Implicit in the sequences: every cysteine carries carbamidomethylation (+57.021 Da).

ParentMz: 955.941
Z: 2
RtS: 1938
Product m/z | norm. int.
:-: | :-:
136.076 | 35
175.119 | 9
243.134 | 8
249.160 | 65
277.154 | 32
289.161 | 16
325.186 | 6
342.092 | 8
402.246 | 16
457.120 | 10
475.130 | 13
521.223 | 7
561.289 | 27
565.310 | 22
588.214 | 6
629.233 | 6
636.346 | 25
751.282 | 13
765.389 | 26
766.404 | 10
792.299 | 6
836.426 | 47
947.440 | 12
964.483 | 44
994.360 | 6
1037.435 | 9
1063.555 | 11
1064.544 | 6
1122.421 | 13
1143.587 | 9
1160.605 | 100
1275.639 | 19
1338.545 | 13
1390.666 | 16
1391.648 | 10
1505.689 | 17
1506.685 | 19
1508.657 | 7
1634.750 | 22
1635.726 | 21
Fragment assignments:
* 175.119 = y1
* 289.161 = y2
* 402.246 = y3
* 565.310 = y4
* 636.346 = y5
* 765.389 = y6
* 836.426 = y7
* 964.483 = y8
* 1063.555 = y9
* 1160.605 = y10
* 1275.639 = y11
* 1390.666 = y12
* 1505.689 = y13
* 277.154 = b2
* 521.223 = b4
* 751.282 = b6
* 1143.587 = y10-NH3
* 249.160 = a2
* 243.134 = LE internal
* 325.186 = PVQ internal
* 475.130 = EDDD internal
* 136.076 = Y immonium
* 1506.685 = y13 13C
Plausible peptides:
- YLEDDDPVQAEAYINR - almost certain, 99%
Modified residues: none | Calculated monoisotopic mass: 1909.8694 Da | Share of listed intensity explained: 75% | Protein: COP9 signalosome complex subunit 4 (COPS4, Q9BT78) | Species: Homo sapiens | Measured neutral mass: 1909.867 Da | Order not fixed by the main ion series: Y1-L2

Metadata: The sample was obtained from Homo sapiens. Sample conditions: run type: fraction series; strain: Hep3B; material: cells; health: hepatocellular carcinoma; method: Q Exactive, data-dependent LC-MS/MS; fraction: fraction 20. Acquired with HCD fragmentation.